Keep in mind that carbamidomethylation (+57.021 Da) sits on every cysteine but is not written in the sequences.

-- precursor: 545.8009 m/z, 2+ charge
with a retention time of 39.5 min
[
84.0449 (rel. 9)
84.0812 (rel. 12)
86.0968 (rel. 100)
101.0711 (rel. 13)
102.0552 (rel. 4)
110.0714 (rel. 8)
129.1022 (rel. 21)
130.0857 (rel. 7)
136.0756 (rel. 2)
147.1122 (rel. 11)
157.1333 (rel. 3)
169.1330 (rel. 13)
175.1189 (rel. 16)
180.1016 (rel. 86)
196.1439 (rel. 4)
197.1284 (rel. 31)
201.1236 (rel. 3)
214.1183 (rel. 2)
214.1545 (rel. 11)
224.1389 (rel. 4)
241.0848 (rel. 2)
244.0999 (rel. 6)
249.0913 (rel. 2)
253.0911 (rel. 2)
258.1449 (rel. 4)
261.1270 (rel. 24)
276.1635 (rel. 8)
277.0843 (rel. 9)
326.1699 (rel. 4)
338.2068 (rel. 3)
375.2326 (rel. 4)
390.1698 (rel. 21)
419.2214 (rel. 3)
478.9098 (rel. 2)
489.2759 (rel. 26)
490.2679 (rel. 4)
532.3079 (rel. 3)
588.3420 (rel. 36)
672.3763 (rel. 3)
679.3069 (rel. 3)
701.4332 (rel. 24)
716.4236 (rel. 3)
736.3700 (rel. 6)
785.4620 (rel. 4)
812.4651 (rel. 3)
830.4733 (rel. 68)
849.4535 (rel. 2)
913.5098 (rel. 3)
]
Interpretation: LM(+15.99)ELVNVTR - high
Modifications: oxidation on M2
Molecular formula: C46H83N13O15S
Explained intensity: 62%
Bond coverage: 7 of 8
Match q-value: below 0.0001
Fragment ions:
y1 175.1189
y2 276.1635
y3 375.2326
y4 489.2759
y5 588.3420
y6 701.4332
y7 830.4733
b2 261.1270
b3 390.1698
y7-H2O 812.4651
y8-CH4SO 913.5098
b2-CH4SO 197.1284
b3-CH4SO 326.1699
int VT 201.1236
int VN 214.1183
int M(+15.99)E-CO 249.0913
int M(+15.99)E 277.0843
imm E-H2O 84.0449
imm L/I 86.0968
imm E 102.0552

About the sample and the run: Sampled organism(s): Microbacterium sp. Sample details: strain: HG3. The proteins were cleaved with trypsin. Instrument used: Q Exactive HF.